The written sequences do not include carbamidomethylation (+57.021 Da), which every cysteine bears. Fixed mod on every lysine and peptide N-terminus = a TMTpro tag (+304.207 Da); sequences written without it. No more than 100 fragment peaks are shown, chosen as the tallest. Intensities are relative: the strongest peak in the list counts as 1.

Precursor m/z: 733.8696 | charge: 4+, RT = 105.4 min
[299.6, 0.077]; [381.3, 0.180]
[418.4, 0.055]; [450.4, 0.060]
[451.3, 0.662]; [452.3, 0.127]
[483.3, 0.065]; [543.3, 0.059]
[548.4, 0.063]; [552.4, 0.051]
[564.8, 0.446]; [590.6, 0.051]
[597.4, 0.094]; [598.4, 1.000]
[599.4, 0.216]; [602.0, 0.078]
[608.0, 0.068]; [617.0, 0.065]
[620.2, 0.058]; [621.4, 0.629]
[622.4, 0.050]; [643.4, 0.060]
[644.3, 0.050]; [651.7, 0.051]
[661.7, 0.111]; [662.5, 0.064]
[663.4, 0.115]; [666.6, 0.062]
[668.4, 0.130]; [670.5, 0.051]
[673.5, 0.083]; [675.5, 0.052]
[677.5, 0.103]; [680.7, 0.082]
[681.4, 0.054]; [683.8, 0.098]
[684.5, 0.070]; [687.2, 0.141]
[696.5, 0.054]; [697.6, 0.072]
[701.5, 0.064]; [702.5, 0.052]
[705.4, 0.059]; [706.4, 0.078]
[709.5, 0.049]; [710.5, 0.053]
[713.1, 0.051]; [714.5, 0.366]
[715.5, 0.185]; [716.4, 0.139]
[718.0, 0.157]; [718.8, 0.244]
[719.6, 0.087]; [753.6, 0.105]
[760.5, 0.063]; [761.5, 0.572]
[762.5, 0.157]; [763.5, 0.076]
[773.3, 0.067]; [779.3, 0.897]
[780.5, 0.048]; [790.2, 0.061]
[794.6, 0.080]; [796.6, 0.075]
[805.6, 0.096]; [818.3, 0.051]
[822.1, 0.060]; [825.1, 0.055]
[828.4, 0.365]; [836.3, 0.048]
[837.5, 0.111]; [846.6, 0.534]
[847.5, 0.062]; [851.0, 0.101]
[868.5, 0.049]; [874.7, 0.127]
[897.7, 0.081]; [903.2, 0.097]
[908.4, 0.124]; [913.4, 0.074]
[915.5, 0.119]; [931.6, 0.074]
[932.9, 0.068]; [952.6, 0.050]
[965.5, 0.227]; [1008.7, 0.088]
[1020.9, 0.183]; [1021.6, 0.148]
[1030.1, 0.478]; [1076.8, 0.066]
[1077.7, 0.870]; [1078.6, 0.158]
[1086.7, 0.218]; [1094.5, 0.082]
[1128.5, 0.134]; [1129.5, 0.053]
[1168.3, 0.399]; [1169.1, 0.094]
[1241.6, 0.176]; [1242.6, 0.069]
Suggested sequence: GETDEEYLWCIEQTLYFK, very high
Modifications: only the fixed ones | Elemental formula: C122[13C]14H200N24[15N]4O41S | Theoretical neutral mass: 2931.4498 Da | Precursor mass error: -0.2 ppm | Bonds covered: 11 of 17 | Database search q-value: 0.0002 | Protein: Adenosylhomocysteinase (AHCY, P23526) | Protein's organism: Homo sapiens | Measured neutral mass: 2931.449 Da
Ion assignments: {"y2+": 598.4, "b15-H2O++": 1077.7, "y1+": 451.3, "b8++": 621.4, "y3+": 761.5, "y10++": 846.6, "b14++": 1030.1, "b7++": 564.8, "b16++": 1168.3, "b9++": 714.5, "b6+": 965.5, "b15++ or y6-NH3+": 1086.7, "y2+ iso1": 599.4, "y3++": 381.3, "b8+": 1241.6, "y3+ iso1": 762.5, "b7+": 1128.5, "y1+ iso1": 452.3, "y4+": 874.7, "b12++": 915.5, "y10-H2O++": 837.5, "y9++": 753.6, "b11++": 851.0, "y11++": 903.2, "y8++": 673.5, "b8+ iso1": 1242.6, "b7+ iso1": 1129.5}

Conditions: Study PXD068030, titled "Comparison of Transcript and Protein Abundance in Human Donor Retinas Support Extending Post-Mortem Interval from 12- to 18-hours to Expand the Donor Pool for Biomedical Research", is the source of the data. The sample derives from Homo sapiens. Recorded for this sample: material: retina (macular punch inferior to fovea); mixed in multiplex: post-mortem interval 12 h and 18 h, 7 donors; fraction: high pH fraction 27% acetonitrile. The enzyme used for digestion was trypsin. Tandem mass spectra were obtained on Orbitrap Eclipse by means of CID fragmentation. Expect fragment mass errors of up to 0.5 m/z.